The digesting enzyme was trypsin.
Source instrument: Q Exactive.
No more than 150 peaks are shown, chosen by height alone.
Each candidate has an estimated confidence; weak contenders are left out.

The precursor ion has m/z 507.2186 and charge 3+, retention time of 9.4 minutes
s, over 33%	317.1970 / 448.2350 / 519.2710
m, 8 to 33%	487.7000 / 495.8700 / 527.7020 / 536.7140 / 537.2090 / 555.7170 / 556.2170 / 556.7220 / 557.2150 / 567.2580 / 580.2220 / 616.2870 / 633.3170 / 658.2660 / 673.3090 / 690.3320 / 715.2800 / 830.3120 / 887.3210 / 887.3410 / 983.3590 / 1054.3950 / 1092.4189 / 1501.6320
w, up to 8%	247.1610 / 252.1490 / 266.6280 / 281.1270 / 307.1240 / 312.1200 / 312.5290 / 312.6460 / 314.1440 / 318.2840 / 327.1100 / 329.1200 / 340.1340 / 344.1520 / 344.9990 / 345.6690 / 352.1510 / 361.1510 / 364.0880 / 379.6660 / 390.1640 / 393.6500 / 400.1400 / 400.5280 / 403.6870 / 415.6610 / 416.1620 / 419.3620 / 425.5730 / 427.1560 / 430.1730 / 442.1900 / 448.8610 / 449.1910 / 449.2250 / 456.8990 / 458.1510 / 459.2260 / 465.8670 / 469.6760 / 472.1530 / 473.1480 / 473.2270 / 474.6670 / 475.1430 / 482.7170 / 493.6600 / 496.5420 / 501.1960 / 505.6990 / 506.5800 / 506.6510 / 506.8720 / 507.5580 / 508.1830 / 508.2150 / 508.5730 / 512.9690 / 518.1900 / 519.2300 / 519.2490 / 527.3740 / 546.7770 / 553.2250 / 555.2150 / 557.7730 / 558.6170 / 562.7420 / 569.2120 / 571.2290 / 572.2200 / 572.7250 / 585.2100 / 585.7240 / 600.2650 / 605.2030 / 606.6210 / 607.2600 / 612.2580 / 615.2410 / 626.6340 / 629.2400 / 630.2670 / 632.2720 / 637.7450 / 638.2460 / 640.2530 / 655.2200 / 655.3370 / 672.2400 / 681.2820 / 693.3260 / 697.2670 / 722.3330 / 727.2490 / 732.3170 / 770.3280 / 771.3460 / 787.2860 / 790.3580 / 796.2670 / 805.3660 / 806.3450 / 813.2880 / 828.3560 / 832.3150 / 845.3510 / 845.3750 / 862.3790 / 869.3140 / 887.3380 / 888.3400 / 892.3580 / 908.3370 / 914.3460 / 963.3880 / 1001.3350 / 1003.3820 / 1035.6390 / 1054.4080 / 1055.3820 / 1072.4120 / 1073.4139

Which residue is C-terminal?
R (arginine).

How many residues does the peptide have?
Residue count: 15.

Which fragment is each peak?
317.1970 y3, 448.2350 y4, 519.2710 y5, 633.3170 y6, 690.3320 y7, 345.6690 y7++, 805.3660 y8, 862.3790 y9, 681.2820 y13++, 658.2660 b6, 715.2800 b7, 830.3120 b8, 415.6610 b8++, 887.3380 b9, 501.1960 b10++, 1072.4120 b11, 536.7140 b11++, 637.7450 b13++, 616.2870 y6-NH3, 673.3090 y7-NH3, 845.3510 y9-NH3, 553.2250 y11-H2O++, 640.2530 b6-H2O, 697.2670 b7-H2O, 869.3140 b9-H2O, 983.3590 b10-H2O, 1054.3950 b11-H2O, 1055.3820 b11-NH3, 527.7020 b11-H2O++, 629.2400 b13-NH3++, 630.2670 a6, 416.1620 b8++ iso1, 638.2460 b13++ iso1, 888.3400 b9 iso1

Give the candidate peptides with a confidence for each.
SAHTC[Carbamidomethyl]TGDGNAMAAR (very high)

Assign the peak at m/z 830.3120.
mz=830.3120; ion=b8; description=the first 8 residues (SAHTCTGD), charge 1+